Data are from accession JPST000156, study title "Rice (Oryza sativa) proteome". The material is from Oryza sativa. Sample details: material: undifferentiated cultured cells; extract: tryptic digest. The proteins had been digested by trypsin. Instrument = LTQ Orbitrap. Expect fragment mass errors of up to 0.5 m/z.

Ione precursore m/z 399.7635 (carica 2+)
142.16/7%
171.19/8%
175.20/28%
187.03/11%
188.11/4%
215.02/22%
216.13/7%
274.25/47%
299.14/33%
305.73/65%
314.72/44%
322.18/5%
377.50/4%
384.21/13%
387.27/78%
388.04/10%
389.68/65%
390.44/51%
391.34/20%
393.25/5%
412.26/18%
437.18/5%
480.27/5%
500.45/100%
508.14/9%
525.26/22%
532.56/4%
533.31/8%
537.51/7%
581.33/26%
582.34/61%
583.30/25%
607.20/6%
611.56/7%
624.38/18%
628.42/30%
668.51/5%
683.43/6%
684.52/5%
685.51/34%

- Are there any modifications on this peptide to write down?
  The answer is no.

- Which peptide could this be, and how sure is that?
  LGQILVR
Estimated probability: 99%

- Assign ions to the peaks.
  171.19 [b2]; 175.20 [y1]; 274.25 [y2]; 299.14 [b3]; 314.72 [y5++]; 387.27 [y3]; 412.26 [b4]; 500.45 [y4]; 525.26 [b5]; 624.38 [b6]; 628.42 [y5]; 668.51 [y6-NH3]; 685.51 [y6]

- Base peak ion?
  The annotation at m/z 500.45 is y4, which stands for the last 4 residues (ILVR), charge 1+.

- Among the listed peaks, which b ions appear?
  b2, b3, b4, b5 and b6.

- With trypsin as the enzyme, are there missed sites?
  None present.